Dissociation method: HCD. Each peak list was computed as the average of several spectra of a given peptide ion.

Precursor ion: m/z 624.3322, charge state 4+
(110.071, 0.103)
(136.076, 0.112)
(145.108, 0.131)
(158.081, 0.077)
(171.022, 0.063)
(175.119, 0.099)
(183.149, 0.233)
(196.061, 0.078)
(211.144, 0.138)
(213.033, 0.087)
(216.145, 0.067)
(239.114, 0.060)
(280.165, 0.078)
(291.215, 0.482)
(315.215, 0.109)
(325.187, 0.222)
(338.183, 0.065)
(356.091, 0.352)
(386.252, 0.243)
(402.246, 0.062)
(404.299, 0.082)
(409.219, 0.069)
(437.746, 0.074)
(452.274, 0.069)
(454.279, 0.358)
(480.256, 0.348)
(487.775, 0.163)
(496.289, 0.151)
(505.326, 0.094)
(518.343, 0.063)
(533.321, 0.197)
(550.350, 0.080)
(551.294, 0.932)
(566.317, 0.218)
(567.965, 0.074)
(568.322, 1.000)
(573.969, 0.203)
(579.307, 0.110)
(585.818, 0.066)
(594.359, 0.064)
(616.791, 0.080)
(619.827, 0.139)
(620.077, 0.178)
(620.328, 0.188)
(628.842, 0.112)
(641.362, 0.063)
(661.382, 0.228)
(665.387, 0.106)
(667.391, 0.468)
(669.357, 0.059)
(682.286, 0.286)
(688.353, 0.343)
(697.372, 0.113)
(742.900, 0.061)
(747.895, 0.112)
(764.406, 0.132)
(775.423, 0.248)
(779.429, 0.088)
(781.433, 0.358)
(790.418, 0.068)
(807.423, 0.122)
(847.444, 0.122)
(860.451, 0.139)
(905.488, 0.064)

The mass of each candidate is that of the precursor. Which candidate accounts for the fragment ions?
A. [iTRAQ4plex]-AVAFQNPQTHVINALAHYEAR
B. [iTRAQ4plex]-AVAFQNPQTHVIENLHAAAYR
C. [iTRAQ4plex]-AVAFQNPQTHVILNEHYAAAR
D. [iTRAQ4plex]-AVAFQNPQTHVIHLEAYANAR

The answer is B.

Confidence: 0.99
Fragment matches: 175.119 y1 | 338.183 y2 | 409.219 y3 | 480.256 y4 | 551.294 y5 | 688.353 y6 | 579.307 y10^2+ | 628.842 y11^2+ | 697.372 y12^2+ | 747.895 y13^2+ | 860.451 y15^2+ | 573.969 y15^3+ | 216.145 b1 | 315.215 b2 | 386.252 b3 | 533.321 b4 | 661.382 b5 | 775.423 b6 | 619.827 b10^2+ | 669.357 b11^2+ | 790.418 b13^2+ | 847.444 b14^2+ | 620.328 y11-NH3^2+ | 505.326 a4 | 620.077 prec-NH3^4+ | 239.114 TH internal | 110.071 imm. H | 136.076 imm. Y | 145.108 cleaved tag